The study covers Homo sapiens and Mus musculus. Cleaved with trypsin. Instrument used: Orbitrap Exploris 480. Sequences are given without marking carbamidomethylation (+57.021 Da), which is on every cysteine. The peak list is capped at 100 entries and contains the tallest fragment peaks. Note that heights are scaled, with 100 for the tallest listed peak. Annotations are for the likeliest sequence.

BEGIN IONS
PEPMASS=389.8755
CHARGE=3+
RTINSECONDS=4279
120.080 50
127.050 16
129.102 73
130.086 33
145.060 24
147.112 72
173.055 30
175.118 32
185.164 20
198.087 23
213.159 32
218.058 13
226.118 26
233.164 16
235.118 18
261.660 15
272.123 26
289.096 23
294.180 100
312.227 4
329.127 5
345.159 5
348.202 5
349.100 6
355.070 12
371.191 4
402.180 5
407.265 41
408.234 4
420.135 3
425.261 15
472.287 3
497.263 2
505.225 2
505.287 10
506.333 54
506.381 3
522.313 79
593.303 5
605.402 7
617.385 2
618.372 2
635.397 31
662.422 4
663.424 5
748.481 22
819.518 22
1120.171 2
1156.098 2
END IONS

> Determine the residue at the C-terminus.
Arginine, symbol R.

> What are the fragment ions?
175.118 → y_1
425.261 → y_3
522.313 → y_4
261.660 → y_4²⁺
635.397 → y_5
748.481 → y_6
819.518 → y_7
349.100 → b_3
420.135 → b_4
408.234 → y_3-NH3
505.287 → y_4-NH3
618.372 → y_5-NH3
289.096 → int. GCA
345.159 → int. CAI
348.202 → int. LPH
402.180 → int. GCAI

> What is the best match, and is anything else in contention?
MGCAILPHLR, 0.99